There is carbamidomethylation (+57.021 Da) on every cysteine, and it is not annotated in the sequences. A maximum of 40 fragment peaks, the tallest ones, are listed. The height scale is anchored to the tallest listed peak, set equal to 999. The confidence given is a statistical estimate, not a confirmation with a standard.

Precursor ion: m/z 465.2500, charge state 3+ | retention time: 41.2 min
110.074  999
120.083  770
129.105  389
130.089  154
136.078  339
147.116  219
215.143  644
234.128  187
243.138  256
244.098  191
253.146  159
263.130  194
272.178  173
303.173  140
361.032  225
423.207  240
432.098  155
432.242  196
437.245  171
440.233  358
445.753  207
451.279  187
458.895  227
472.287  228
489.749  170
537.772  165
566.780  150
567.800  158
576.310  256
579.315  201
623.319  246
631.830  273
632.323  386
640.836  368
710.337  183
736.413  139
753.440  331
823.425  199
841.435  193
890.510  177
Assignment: LENFHSIIHNGL (99%)
Modified residues: none
Elemental formula: C63H96N18O18
Mass error: +9.4 ppm
Bond coverage: 8 of 11
From protein: Protein mono-ADP-ribosyltransferase PARP16 (PARP16, Q8N5Y8)
Taxon: Homo sapiens
Precursor neutral mass: 1392.728 Da
Order taken from the database: N3-F4, S6-I7, N10-G11
Peak annotations:
* 110.074 = H immonium
* 120.083 = F immonium
* 215.143 = a2
* 243.138 = b2
* 244.098 = EN internal
* 303.173 = y3
* 423.207 = y4-NH3
* 437.245 = y8-NH3²⁺
* 440.233 = y4
* 445.753 = y8²⁺
* 567.800 = y10-NH3²⁺
* 576.310 = y10²⁺
* 623.319 = b11-NH3²⁺
* 631.830 = b11²⁺
* 632.323 = y11-NH3²⁺
* 640.836 = y11²⁺
* 710.337 = b6-H2O
* 736.413 = y7-NH3
* 753.440 = y7
* 823.425 = b7-H2O
* 841.435 = b7
* 890.510 = y8

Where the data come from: Sample from Homo sapiens. Precursors were fragmented using HCD.